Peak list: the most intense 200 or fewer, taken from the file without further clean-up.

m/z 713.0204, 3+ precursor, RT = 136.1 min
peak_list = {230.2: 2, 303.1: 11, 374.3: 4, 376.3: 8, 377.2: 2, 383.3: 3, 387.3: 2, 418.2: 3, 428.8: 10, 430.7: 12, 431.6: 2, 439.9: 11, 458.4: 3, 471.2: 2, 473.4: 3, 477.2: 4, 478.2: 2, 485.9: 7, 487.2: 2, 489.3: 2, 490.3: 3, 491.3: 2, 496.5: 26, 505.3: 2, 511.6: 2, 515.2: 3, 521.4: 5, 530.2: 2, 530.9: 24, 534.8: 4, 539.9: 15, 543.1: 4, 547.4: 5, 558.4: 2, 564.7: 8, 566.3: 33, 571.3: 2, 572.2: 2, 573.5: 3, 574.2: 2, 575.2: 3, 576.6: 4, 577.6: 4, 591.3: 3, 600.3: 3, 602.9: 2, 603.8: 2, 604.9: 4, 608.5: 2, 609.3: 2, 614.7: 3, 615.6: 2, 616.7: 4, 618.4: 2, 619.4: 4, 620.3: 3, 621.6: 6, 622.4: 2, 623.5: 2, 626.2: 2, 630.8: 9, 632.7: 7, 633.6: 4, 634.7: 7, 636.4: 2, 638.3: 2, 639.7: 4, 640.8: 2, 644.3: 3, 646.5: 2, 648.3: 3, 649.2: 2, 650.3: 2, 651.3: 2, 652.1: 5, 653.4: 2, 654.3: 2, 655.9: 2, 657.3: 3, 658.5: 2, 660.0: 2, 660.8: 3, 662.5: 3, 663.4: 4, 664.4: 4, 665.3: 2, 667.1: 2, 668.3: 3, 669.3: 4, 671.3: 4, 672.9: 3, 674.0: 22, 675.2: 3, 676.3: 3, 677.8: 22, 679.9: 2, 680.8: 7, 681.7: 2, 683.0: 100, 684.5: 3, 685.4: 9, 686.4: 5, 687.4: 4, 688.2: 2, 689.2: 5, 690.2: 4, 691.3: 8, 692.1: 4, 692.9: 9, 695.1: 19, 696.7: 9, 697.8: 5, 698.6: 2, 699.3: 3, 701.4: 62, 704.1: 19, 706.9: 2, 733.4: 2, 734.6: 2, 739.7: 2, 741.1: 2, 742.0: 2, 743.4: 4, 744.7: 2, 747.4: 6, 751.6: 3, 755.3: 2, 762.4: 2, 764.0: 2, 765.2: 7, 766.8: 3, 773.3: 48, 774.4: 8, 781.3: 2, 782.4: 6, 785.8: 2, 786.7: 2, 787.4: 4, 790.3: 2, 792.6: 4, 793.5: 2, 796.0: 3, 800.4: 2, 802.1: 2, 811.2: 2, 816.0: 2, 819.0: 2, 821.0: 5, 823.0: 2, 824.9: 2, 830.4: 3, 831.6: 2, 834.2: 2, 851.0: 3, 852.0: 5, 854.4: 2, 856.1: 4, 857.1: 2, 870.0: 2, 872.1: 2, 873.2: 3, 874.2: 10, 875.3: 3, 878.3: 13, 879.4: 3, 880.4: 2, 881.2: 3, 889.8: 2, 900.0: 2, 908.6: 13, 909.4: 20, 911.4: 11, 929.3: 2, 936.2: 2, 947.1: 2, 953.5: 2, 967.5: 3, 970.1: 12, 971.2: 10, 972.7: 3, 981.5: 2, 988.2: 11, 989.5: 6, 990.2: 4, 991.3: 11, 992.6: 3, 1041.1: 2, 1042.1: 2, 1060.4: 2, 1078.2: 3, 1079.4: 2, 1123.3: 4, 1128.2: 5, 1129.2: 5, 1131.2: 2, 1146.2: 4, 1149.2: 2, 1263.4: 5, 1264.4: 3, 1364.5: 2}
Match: (+229.16)-SMVMSLLSANTPEEDQR
How sure: near certain, 99%
Alternative assignments: none
PTMs: a TMT 6/10/11-plex tag on the N-terminus | Calculated mass: 2136.0394 Da | Explained intensity: 32% | Backbone bonds with an ion: 9 of 16 | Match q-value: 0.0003 | Source protein: Nonsense-mediated mRNA decay factor SMG9 (SMG9, Q9H0W8) | Taxon: Homo sapiens | Order not fixed by the main ion series: M2-S5, P12-D15, Q16-R17
What each peak is: y2 +QR = 303.1; y6 = 773.3; y7 +T = 874.2; y8 +N = 988.2; y16^2 = 911.4; b5 = 765.2; b6 +L = 878.3; b7 +L = 991.3; b8^2 +S = 539.9; b11^2 +ANT = 683.0; y12-H2O^2 = 677.8; b8-H2O^2 = 530.9; b9-H2O^2 = 566.3; b11-H2O^2 = 674.0; y6+i = 774.4; y7+i = 875.3; b6+i = 879.4

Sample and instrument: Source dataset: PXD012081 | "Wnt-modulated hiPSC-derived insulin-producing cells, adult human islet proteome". Taxon: Homo sapiens. Proteins were cut into peptides with trypsin. Fragment spectra were generated by CID and measured on Orbitrap Fusion. Expect fragment mass errors of up to 0.5 m/z.